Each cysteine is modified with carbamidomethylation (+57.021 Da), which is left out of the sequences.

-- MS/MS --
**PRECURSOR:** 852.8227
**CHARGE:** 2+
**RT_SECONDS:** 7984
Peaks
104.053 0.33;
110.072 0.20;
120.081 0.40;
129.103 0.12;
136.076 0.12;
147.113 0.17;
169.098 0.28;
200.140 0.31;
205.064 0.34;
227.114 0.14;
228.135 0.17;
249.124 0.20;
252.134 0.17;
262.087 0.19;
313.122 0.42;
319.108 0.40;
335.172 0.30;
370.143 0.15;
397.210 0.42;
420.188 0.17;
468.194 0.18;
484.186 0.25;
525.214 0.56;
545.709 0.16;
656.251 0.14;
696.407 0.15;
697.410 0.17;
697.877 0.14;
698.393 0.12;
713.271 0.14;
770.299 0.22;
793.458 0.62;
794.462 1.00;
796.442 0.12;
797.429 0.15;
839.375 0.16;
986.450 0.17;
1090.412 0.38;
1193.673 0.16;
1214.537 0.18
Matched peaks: y_2 +M[Oxidation]F (313.122) | y_3 +G (370.143) | y_5 +GG (484.186) | b_13 (1090.412) | y_2-CH4SO (249.124) | y_5-CH4SO (420.188) | b_5-H2O (468.194) | b_6-H2O (525.214) | b_7-H2O (656.251) | b_8-H2O (713.271) | b_9-H2O (770.299) | int GGM[Oxidation] (262.087) | int GGGM[Oxidation] (319.108) | imm(M) (104.053) | imm(F) (120.081)
Potential peptides:
* EPAMGGMGGMGGGMGGGM[Oxidation]F (weak)

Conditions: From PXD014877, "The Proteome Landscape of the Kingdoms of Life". Experimental condition: organism: Gallus gallus; fraction: high-pH fraction 7. The digest was prepared with trypsin. Peptides were fragmented with HCD and the spectra were recorded on Q Exactive.